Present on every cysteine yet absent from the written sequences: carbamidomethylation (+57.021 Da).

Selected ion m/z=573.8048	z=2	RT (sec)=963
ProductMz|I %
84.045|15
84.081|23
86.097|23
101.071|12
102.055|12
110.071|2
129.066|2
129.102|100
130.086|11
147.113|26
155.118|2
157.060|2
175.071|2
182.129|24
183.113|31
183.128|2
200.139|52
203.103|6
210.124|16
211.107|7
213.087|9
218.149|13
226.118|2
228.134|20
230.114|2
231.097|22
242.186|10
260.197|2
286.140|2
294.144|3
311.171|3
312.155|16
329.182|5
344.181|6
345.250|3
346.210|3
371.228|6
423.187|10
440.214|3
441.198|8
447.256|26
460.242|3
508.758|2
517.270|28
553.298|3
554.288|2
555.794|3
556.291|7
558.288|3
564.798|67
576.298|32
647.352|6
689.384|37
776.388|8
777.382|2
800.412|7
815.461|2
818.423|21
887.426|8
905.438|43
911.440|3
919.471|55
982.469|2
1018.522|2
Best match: QVTELETQAK
Match probability: 0.99
Alternatives: -
Chemical formula: C48H83N13O19
Precursor mass error: +1.9 ppm
Order taken from the database: Q1-V2
Peak labels:
  84.045 Imm-E-H2O
  84.081 Imm-K-NH3
  86.097 Imm-L/I
  101.071 a1
  102.055 Imm-E
  129.102 y1-H2O
  130.086 y1-NH3
  147.113 y1
  200.139 a2
  203.103 internal-TE-CO
  210.124 b2-H2O
  211.107 b2-NH3
  213.087 internal-TE-H2O
  218.149 y2
  228.134 b2
  230.114 internal-TQ
  231.097 internal-TE
  311.171 b3-H2O
  312.155 b3-NH3
  329.182 b3
  344.181 internal-TEL
  346.210 y3
  440.214 b4-H2O
  441.198 b4-NH3
  447.256 y4
  460.242 y8 2+
  553.298 b5-H2O
  554.288 b5-NH3
  558.288 y5-H2O
  564.798 parent-H2O 2+
  576.298 y5
  689.384 y6
  800.412 y7-H2O
  818.423 y7
  911.440 b8-H2O
  919.471 y8

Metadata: Sample source (organism): Nezara viridula. The peptides come from proteins digested with trypsin. For these measurements the instrument was Q Exactive Plus.